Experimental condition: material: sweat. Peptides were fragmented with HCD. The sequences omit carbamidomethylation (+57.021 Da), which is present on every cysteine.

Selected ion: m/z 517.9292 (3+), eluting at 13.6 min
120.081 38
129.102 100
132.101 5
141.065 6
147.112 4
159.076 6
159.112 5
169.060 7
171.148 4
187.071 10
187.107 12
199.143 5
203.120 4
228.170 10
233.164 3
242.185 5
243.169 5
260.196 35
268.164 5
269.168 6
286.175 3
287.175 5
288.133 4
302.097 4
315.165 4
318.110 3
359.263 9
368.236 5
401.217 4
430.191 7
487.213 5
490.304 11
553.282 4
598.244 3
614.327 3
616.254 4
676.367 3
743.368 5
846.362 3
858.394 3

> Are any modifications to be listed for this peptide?
None to report.

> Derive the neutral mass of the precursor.
The expression (m/z − 1.00728) × 3 evaluates to 1550.766 Da.

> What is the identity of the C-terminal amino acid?
Leucine or isoleucine [L/I].

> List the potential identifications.
EGFLKGEDGEMVKL (confidence 0.99)

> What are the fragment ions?
m/z 120.08: immonium F
m/z 132.10: y1
m/z 159.08: a2
m/z 169.06: b2-H2O
m/z 187.07: b2
m/z 228.17: internal-VK
m/z 242.19: y2-H2O
m/z 243.17: y2-NH3
m/z 260.20: y2
m/z 302.10: internal-GED
m/z 315.17: internal-KGE
m/z 318.11: internal-GEM
m/z 359.26: y3
m/z 430.19: b8-NH3++
m/z 490.30: y4
m/z 553.28: y10++
m/z 614.33: b6-H2O
m/z 676.37: y6
m/z 743.37: b7-H2O
m/z 858.39: b8-H2O

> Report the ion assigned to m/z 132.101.
m/z 132.101 is assigned as y1, that is, the last residue (L), charge 1+.

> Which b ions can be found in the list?
b2.